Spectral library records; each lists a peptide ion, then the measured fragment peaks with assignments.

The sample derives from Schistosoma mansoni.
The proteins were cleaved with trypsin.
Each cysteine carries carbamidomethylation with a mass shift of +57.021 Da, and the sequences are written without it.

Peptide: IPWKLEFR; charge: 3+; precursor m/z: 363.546
80.539 32
80.541 41
84.081 85 immonium K-NH3
86.097 999 immonium L/I
100.533 23
100.537 23
105.070 32
110.072 12
112.087 17 immonium R-NH3
113.060 16
120.081 39 immonium F
123.011 132
125.071 190
129.102 115
130.065 13
132.081 11
133.065 448
141.022 49
158.060 13
158.092 10 y1-NH3
159.092 144 immonium W
167.037 18
170.060 51
170.603 10
175.119 69 y1
197.048 32
198.481 15
198.492 25
207.102 14
215.059 15
253.075 35
256.144 169 int PW-CO
265.503 14
270.160 50
284.139 127 int PW
298.155 80
305.161 20 y2-NH3
315.182 17 int WK
322.187 250 y2
347.116 77
399.070 12
399.097 14
399.133 13
412.236 10 int PWK
437.595 11
451.230 108 y3
564.315 456 y4
609.010 14
670.608 12
675.385 19 y5-NH3
692.409 689 y5
878.487 352 y6
888.116 14
1073.434 17
1079.960 20
Chance of being right: 99%

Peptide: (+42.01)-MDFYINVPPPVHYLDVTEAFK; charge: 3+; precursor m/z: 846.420
174.057 217 b1
174.249 26
175.119 41
176.241 28
186.123 95 int NV-CO
188.724 23
195.113 60 int PP
197.128 31 int VP
201.122 23 int VT
214.119 31 int NV
228.135 143 int IN
231.824 28
235.108 173 int DF-CO
235.408 30
249.162 27
254.229 25
263.102 34 int DF
276.171 38 y2-H2O
277.155 56 y2-NH3
283.145 35
285.463 31
289.085 540 b2
294.182 177 y2
298.137 29
334.187 31 int PVH
365.219 146 y3
367.841 28
385.307 31
386.246 35
391.199 184 int YIN
391.235 66 int VPPP
392.071 203
408.158 421 a3
436.154 999 b3
438.157 31
442.088 33
452.929 36
487.097 40
512.014 31
544.379 38
593.572 35
599.216 387 b4
694.381 53 y6
713.307 39
758.897 73
809.403 46 y7
822.413 65
826.774 45
919.467 124
922.484 93 y8
929.425 44
1019.544 48
1085.551 138 y9
1222.600 282 y10
1231.580 50
1249.616 84
1319.657 79
1320.660 129
1334.158 71
1351.648 53
1373.436 54
1418.728 87 y12
1419.729 346
1515.783 93 y13
1516.775 160 y13 isotope
1568.141 256
1568.398 274
1612.840 59 y14
1613.825 384
1764.186 62
2266.708 72
Chance of being right: 99%

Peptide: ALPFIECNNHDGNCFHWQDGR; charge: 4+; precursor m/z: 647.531
185.126 239 b2
187.144 196
197.129 25
199.181 40
201.123 29
207.113 97
209.104 25
212.103 42
215.139 149
216.098 23
217.134 950
226.119 28
232.141 988 y2
233.093 58
233.165 297
235.108 97
237.135 78
243.134 84
244.166 37
245.129 661
251.103 45
253.093 33
261.160 111
275.081 23
279.098 103
288.203 70
301.187 43
303.505 39
314.172 74
325.188 103
330.143 22 y3-NH3
330.164 29
347.167 127 y3
358.214 70 int LPF
385.256 64
390.201 25 int FIE
396.430 39
396.461 42
435.272 29
448.259 23
458.201 40 y4-NH3
475.227 293 y4
477.201 33
487.256 32 int PFIE
526.184 24 int CNNH
530.292 25
533.318 23
561.310 137
567.230 43 int HWQD
627.394 61
632.378 108
633.911 31
638.784 27
651.346 75
658.350 27
661.306 999 y5
676.591 33
696.280 52 y11++
715.400 34
719.352 89
760.437 34
762.387 24
769.647 33
770.253 24
779.403 137
783.480 36
798.366 533 y6
834.377 86
840.504 559
850.444 232
870.834 35
875.366 25
883.334 39
945.432 192
947.455 30
953.589 182
959.868 32
981.482 176
1006.372 29
1015.385 29
1018.482 31
1023.893 40
1045.396 28
1066.674 35
1080.943 31
1085.596 32
1101.354 36
1105.456 49 y8
1110.520 129
1113.553 38
1274.051 29
1276.526 335 y10
1357.495 35
1387.458 29
1391.549 193 y11
1393.538 36
1528.612 160 y12
1585.604 84
1585.824 193
1915.740 111
Chance of being right: 99%